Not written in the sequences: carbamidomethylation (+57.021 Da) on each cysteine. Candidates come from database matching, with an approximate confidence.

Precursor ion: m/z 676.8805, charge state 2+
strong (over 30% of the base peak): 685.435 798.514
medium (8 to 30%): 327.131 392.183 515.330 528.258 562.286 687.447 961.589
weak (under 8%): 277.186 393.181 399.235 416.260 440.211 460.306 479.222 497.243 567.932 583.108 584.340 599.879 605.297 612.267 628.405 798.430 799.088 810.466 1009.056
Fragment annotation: {"416.260": "y3", "515.330": "y4", "628.405": "y5", "685.435": "y6", "798.514": "y7", "961.589": "y8", "392.183": "b3", "399.235": "y3-NH3", "327.131": "YY internal", "497.243": "YYLG internal"}
Proposed peptide: DLYYLGLVLQR
Confidence: near certain, 99%
Alternatives: none
Mods: none; Elemental formula: C64H101N15O17; Calculated mass: 1351.7500 Da; Mass error: -2.6 ppm; Share of listed intensity explained: 70%; Backbone bonds with an ion: 6 of 10; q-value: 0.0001

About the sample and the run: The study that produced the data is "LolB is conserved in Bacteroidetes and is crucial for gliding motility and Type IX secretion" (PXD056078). Taxonomy: Flavobacterium johnsoniae. Peptides were produced with trypsin as the protease. The instrument in this experiment was timsTOF Pro.